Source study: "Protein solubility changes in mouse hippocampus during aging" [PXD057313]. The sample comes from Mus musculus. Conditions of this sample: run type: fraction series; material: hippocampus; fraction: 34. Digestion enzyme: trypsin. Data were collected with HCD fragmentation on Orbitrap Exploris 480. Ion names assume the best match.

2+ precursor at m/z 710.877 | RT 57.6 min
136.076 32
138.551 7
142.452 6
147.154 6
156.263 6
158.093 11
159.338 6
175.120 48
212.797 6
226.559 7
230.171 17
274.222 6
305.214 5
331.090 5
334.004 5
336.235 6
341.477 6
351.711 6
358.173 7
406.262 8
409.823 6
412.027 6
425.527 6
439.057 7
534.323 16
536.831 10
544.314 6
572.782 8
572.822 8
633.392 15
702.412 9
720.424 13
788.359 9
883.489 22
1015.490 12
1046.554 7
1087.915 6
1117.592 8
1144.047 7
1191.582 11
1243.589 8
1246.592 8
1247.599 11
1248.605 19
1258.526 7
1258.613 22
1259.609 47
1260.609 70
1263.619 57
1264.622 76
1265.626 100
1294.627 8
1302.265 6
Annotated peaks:
175.120	y1
788.359	y6
1015.490	y8
406.262	b1
534.323	b2
633.392	b3
720.424	b4
883.489	b5
1046.554	b6
1117.592	b7
158.093	y1-NH3
358.173	y3-NH3
702.412	b4-H2O
136.076	immonium Y
305.214	tag ion
Shortlist:
  (tmtpro)-TQVSYYAER	almost certain, 99%
Monoisotopic mass: 1419.7319 Da | Share of listed intensity explained: 26% | Cleavages seen: 8 of 8 | Neutral mass: 1419.739 Da | Stretches of unproven order: none